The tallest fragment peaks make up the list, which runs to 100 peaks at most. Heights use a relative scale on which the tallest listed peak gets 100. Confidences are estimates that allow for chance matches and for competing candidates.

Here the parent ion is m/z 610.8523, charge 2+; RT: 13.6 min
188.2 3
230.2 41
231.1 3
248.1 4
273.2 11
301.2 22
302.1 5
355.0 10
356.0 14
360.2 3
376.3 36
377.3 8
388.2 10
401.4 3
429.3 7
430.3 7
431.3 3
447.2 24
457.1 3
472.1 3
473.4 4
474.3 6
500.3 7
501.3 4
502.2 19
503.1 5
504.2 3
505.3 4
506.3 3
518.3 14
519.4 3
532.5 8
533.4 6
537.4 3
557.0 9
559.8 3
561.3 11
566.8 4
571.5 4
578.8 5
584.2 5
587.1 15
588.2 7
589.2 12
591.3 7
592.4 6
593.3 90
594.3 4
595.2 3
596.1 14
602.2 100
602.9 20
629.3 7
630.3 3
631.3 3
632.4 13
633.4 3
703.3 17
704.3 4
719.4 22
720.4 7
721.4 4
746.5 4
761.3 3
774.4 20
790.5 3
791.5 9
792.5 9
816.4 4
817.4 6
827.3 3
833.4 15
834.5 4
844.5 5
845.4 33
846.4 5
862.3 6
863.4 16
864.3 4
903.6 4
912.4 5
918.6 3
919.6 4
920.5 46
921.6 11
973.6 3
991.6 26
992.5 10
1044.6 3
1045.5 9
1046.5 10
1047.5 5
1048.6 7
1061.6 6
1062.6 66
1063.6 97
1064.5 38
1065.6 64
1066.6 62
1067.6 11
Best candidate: (+229.16)-ASNSNAAK(+229.16)
Confidence: 0.99
Modified residues: a TMT 6/10/11-plex tag on the N-terminus and a TMT 6/10/11-plex tag on K8; Molecular formula: C45[13C]8H91N13[15N]2O17; Calculated mass: 1219.6926 Da; Intensity explained: 38%; Backbone bonds with an ion: 7 of 7; From protein: Microtubule-associated tumor suppressor candidate 2 homolog (Mtus2, Q3UHD3); Protein positions: 805-812; Species: Mus musculus; Observed mass: 1219.690 Da; Stretches of unproven order: none
Ion assignments:
273.2,a1
301.2,b1
376.3,y1
377.3,y1 13C
388.2,b2
429.3,y2-H2O
447.2,y2
474.3,a3
500.3,y3-H2O
502.2,b3
503.1,b3 13C
518.3,y3
519.4,y3 13C
561.3,a4
589.2,b4
602.2,p-H2O²⁺
632.4,y4
633.4,y4 13C
703.3,b5
704.3,b5 13C
719.4,y5
720.4,y5 13C
774.4,b6
816.4,y6-NH3
817.4,a7
827.3,b7-H2O
833.4,y6
834.5,y6 13C
845.4,b7
846.4,b7 13C
920.5,y7
921.6,y7 13C

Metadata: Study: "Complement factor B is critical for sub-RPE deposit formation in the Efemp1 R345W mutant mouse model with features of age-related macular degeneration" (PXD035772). The analysed material came from Mus musculus. The protein sample was treated with trypsin for digestion. Instrument: Orbitrap Fusion Lumos, CID. Fragment masses are of low resolution, good to about 0.5 m/z.